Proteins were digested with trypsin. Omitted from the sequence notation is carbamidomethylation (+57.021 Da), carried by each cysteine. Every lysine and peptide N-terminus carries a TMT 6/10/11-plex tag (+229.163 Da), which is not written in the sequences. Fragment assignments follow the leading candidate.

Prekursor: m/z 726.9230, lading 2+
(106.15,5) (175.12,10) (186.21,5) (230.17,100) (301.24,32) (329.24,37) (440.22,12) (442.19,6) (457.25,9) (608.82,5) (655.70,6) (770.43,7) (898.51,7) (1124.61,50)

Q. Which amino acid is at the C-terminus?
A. Arginine [R].

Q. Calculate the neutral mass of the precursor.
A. Using (m/z − 1.00728) × 2, the mass is 1451.831 Da.

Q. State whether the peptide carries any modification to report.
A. No reportable modification.

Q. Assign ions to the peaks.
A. 175.12 -> y(1) | 457.25 -> y(4) | 898.51 -> y(8) | 1124.61 -> y(10) | 329.24 -> b(1) | 770.43 -> b(5) | 440.22 -> y(4)-17 | 301.24 -> a(1) | 442.19 -> PESQ internal | 230.17 -> tag ion

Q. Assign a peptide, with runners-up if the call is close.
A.
* VPESQLLPGQR [99%]

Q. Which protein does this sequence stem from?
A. Tyrosine-protein kinase Lyn (LYN, P07948), residues 45 to 55.

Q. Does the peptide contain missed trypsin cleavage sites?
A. It has none.

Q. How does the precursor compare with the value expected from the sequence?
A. The m/z should be 726.9222 in theory, so the error is +1.1 ppm.